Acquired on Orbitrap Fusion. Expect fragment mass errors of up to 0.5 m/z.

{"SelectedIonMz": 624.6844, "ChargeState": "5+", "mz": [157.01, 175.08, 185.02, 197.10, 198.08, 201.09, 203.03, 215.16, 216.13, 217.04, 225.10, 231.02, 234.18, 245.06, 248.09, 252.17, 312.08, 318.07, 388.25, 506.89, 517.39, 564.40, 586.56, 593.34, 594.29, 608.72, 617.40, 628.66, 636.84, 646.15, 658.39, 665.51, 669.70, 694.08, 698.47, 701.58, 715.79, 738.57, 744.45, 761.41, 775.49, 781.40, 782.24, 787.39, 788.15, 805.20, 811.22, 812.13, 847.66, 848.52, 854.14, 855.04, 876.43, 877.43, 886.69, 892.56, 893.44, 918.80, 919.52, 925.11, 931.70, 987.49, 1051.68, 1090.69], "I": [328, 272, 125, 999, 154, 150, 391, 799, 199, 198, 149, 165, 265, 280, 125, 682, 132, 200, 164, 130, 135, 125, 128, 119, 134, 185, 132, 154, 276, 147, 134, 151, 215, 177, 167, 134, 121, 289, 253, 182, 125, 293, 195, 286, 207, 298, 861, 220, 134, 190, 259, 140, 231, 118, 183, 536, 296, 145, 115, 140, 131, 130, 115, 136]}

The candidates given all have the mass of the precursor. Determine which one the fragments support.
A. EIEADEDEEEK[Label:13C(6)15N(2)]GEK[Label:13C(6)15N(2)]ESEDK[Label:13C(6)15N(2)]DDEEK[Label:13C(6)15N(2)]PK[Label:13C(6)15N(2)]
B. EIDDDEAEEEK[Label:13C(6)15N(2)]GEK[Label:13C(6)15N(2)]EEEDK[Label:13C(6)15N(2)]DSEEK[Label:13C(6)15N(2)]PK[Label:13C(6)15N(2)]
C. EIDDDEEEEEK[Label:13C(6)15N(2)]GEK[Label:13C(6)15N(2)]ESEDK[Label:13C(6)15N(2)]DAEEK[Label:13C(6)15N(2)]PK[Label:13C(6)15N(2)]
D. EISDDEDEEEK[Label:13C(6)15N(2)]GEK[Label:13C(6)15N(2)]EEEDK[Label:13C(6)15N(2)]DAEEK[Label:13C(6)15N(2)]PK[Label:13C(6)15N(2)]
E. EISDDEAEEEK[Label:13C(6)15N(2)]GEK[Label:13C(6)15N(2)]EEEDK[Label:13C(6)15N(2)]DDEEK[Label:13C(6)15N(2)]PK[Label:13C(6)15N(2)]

Option E. b and y ions that find a matching peak: 17 for A, 10 for B, 10 for C, 10 for D and 20 for E.

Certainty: 99%
Assignments: 811.22 (y(20)+++); 215.16 (a(2)); 252.17 (y(2)); 892.56 (y(22)+++); 234.18 (y(2)-H2O); 744.45 (y(6)-NH3 or y(18)+++); 876.43 (y(7)); 761.41 (y(6)); 388.25 (y(3)); 225.10 (b(2)-H2O); 918.80 (y(15)++); 517.39 (y(4)); 701.58 (y(17)+++); 312.08 (b(3)-H2O); 506.89 (y(8)++); 564.40 (y(9)++); 877.43 (y(7) M+1); 1051.68 (y(17)++)